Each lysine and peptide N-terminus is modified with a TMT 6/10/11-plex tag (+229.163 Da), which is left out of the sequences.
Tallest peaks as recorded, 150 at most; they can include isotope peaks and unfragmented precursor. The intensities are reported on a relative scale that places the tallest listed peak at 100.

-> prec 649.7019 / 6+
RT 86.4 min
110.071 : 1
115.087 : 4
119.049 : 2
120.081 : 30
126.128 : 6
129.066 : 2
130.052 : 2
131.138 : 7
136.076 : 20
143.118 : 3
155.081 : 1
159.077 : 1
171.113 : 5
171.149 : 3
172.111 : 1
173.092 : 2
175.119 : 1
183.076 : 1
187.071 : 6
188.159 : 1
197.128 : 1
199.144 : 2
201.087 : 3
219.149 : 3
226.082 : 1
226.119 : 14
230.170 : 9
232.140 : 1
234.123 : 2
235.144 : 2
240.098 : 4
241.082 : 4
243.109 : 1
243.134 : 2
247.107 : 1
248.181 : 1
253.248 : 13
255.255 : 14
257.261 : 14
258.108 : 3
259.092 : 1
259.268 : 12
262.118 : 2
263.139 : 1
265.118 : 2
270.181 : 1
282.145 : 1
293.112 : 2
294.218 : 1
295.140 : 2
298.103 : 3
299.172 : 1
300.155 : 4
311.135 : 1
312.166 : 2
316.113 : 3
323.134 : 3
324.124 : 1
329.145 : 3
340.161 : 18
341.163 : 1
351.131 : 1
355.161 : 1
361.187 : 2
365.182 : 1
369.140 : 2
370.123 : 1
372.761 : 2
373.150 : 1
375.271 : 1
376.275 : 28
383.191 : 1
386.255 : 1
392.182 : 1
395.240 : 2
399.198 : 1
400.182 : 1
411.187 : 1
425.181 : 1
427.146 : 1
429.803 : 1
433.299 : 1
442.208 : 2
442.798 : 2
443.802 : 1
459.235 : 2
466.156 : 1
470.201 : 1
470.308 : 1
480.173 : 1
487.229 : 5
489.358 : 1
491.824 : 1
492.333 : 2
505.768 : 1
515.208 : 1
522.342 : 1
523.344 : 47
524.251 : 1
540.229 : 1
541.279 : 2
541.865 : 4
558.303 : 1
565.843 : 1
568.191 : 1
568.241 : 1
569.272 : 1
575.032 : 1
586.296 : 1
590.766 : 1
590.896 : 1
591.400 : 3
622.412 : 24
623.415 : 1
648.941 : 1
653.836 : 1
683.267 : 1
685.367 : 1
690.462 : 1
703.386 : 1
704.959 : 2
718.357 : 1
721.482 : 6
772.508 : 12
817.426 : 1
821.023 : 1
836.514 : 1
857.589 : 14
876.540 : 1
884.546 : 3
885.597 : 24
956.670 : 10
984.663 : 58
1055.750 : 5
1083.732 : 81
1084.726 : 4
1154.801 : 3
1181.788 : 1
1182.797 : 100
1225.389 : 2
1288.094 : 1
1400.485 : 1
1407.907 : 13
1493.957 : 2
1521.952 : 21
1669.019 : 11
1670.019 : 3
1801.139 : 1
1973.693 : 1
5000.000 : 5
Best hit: KGQLVVVPQNFVVAEQAGEEEGLEYVVFK
Probability: 0.90
Not ruled out: none close
Mods: only the fixed ones; Elemental formula: C171[13C]12H289N38[15N]3O51; Calculated monoisotopic mass: 3892.1595 Da; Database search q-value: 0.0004; Observed mass: 3892.168 Da
Marked peaks: 120.081 [immonium F] | 126.128 [tag reporter] | 129.066 [int(AG)] | 131.138 [tag reporter] | 136.076 [immonium Y] | 143.118 [int(VA-CO)] | 159.077 [int(GE-CO)] | 171.113 [int(VA)] | 171.149 [int(VV-CO)] | 173.092 [int(AE-CO)] | 183.076 [int(AE-H2O)] | 187.071 [int(GE)] | 197.128 [int(VP)] | 199.144 [int(VV)] | 201.087 [int(AE)] | 226.119 [int(PQ)] | 230.170 [intact tag] | 234.123 [int(NF-CO)] | 235.144 [int(YV-CO)] | 240.098 [int(EQ-H2O)] | 241.082 [int(EE-H2O)] | 243.109 [int(QN)] | 243.134 [int(LE)] | 258.108 [int(EQ)] | 259.092 [int(EE)] | 262.118 [int(NF)] | 263.139 [int(YV)] | 265.118 [int(EY-CO)] | 270.181 [int(VVA)] | 282.145 [int(VAE-H2O)] | 293.112 [int(EY)] | 294.218 [b1++] | 298.103 [int(GEE-H2O)] | 299.172 [int(GQL)] | 300.155 [int(VAE)] | 311.135 [int(AEQ-H2O)] | 316.113 [int(GEE)] | 329.145 [int(AEQ)] | 340.161 [int(PQN)] | 341.163 [int(PQN) M+1] | 361.187 [int(NFV)] | 376.275 [y1] | 392.182 [int(EYV)] | 400.182 [int(AEQA)] | 487.229 [int(PQNF)] | 523.344 [y2] | 586.296 [int(PQNFV)] | 622.412 [y3] | 623.415 [y3 M+1] | 685.367 [int(PQNFVV)] | 721.482 [y4] | 772.508 [b3] | 884.546 [y5] | 885.597 [b4] | 956.670 [a5] | 984.663 [b5] | 1083.732 [b6] | 1154.801 [a7] | 1182.797 [b7] | 1407.907 [b9] | 1493.957 [a10] | 1521.952 [b10] | 1669.019 [b11] | 1670.019 [b11 M+1]

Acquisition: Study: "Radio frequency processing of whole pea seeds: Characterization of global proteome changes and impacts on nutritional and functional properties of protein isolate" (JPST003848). Material from Lathyrus oleraceus subsp. oleraceus was analysed. Proteins were proteolysed with trypsin. Acquired on Q Exactive.